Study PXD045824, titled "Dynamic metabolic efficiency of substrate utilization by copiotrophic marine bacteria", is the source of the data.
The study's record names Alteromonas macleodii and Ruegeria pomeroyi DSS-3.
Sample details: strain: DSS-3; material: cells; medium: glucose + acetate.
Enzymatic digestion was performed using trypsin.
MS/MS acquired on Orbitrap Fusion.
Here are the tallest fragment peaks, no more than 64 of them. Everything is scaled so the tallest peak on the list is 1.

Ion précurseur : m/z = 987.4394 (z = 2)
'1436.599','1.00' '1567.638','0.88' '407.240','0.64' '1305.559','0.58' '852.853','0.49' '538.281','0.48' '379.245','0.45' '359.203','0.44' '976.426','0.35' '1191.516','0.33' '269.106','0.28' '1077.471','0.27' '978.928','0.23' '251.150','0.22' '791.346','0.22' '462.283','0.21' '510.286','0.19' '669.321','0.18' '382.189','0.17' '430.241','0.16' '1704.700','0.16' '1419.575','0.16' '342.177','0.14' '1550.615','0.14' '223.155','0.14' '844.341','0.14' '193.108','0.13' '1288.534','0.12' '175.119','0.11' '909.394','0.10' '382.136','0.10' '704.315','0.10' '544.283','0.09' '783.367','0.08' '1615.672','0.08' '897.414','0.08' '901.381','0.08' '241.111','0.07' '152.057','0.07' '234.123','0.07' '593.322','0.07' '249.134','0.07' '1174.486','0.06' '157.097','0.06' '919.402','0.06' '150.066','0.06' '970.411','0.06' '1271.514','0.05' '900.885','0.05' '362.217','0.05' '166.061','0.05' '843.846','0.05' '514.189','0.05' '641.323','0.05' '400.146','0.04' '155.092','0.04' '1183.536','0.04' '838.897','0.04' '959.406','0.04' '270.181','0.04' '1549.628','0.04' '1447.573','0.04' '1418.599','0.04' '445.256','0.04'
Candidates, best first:
- GVLHMMNNTGQSC[+57.0215]NAPSR (almost certain)
Chemical formula: C77H128N28O27S3
Error: -1.2 ppm
Share of listed intensity explained: 90%
Bonds covered: 15 of 17
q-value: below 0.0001
Species: Ruegeria pomeroyi
Measured neutral mass: 1972.864 Da
Peak identities:
175.119	y1
359.203	y3
430.241	y4
544.283	y5
704.315	y6
791.346	y7
919.402	y8
976.426	y9
1077.471	y10
1191.516	y11
1305.559	y12
1436.599	y13
1567.638	y14
1704.700	y15
852.853	y15^2+
909.394	y16^2+
157.097	b2
270.181	b3
407.240	b4
538.281	b5
669.321	b6
783.367	b7
897.414	b8
1183.536	b11
1615.672	b15
342.177	y3-NH3
959.406	y9-NH3
1174.486	y11-NH3
1288.534	y12-NH3
1418.599	y13-H2O
1419.575	y13-NH3
1549.628	y14-H2O
1550.615	y14-NH3
843.846	y15-H2O^2+
844.341	y15-NH3^2+
900.885	y16-NH3^2+
379.245	a4
510.286	a5
641.323	a6
978.928	parent-NH3^2+
223.155	internal LH-CO
241.111	internal HM-CO
251.150	internal LH
269.106	internal HM
382.189	internal LHM
400.146	internal HMM
514.189	internal HMMN
901.381	y16-NH3^2+ iso1